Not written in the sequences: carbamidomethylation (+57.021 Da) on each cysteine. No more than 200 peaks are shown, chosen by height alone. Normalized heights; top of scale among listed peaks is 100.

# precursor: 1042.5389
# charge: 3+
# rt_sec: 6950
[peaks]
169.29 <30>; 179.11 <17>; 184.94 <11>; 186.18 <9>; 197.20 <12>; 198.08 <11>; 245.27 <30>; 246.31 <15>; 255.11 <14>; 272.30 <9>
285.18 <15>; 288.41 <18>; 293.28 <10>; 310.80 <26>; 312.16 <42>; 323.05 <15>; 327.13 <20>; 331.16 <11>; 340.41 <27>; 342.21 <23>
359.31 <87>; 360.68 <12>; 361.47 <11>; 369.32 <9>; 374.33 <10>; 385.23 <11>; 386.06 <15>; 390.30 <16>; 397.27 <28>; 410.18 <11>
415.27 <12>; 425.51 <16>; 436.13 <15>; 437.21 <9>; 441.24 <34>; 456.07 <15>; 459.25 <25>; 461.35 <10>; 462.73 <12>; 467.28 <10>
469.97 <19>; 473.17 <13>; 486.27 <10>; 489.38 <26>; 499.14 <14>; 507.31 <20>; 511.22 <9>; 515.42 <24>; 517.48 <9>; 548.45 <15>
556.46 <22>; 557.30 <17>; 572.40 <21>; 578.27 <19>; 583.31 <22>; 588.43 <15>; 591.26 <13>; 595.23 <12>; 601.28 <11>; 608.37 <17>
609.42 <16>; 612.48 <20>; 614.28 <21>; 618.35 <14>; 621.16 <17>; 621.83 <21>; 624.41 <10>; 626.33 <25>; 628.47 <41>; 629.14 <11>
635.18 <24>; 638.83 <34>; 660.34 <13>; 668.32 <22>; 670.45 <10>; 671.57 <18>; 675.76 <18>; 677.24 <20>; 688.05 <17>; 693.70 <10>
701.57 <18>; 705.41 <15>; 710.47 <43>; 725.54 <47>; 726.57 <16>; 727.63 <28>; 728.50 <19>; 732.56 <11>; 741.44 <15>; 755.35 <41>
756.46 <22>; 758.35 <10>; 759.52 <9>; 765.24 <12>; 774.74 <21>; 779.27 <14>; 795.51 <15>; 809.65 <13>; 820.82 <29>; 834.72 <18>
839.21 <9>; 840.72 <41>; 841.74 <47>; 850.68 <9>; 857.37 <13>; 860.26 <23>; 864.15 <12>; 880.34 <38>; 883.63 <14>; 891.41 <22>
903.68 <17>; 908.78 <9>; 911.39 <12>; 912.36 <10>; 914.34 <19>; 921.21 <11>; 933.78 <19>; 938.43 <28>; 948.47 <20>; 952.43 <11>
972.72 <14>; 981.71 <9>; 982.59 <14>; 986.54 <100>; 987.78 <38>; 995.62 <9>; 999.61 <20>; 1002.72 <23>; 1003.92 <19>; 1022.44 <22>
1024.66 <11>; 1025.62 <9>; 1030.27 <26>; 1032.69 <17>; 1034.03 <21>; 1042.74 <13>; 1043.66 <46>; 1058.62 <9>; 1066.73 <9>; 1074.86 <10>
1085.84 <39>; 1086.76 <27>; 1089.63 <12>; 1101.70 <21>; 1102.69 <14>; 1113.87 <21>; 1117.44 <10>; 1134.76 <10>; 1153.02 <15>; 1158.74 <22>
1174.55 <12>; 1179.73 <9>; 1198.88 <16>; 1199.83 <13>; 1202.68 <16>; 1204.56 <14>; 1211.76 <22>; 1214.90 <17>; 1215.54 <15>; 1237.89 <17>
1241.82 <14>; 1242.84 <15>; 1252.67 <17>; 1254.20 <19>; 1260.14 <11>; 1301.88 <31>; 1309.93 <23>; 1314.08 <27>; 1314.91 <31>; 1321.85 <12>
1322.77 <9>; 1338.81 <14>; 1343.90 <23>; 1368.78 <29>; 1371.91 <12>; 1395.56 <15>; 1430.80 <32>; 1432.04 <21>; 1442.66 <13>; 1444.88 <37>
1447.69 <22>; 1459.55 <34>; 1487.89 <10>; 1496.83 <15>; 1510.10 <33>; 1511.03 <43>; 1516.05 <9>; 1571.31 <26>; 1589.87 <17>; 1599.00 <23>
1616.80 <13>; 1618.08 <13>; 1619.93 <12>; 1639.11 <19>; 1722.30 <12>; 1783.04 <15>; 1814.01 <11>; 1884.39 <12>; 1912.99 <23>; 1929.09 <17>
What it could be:
  IVRPEDMPYLEDGTPVDIVFNPLGVPSR (0.99)
Modified residues: none
Monoisotopic mass: 3124.5903 Da
Intensity explained: 20%
Protein match: DNA-directed RNA polymerase subunit beta (rpoB, Q9RVV9)
Position in protein: 891-918
Taxon: Deinococcus radiodurans
Annotation: 245.27 y2-NH3; 359.31 y3; 369.32 b3; 469.97 b8^2; 515.42 y5; 628.47 y6; 710.47 b6; 725.54 y7; 726.57 y7 iso1; 755.35 y14^2; 834.72 y16^2; 841.74 b7; 938.43 b8; 986.54 y9; 1085.84 y10; 1086.76 y10 iso1; 1101.70 b9; 1102.69 b9 iso1; 1198.88 y11; 1199.83 y11 iso1; 1343.90 b11; 1510.10 y14; 1616.80 b14; 1783.04 y17

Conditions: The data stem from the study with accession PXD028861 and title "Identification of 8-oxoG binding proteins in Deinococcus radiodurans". Sampled organism(s): Deinococcus radiodurans R1 = ATCC 13939 = DSM 20539. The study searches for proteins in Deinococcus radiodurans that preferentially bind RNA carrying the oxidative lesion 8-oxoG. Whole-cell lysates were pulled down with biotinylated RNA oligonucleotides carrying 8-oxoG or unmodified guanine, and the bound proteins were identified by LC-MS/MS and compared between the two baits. Recorded for this sample: strain: R1 (ATCC 13939); material: whole-cell lysate; genotype: wild type; treatment: 8-oxoG-modified RNA bait; medium: TGY; time: harvested at OD600 0.8; extract: RNA affinity pull-down eluate. Protein cleavage by trypsin. Tandem mass spectra were obtained by HCD. MS2 resolution: low (0.5 m/z tolerance).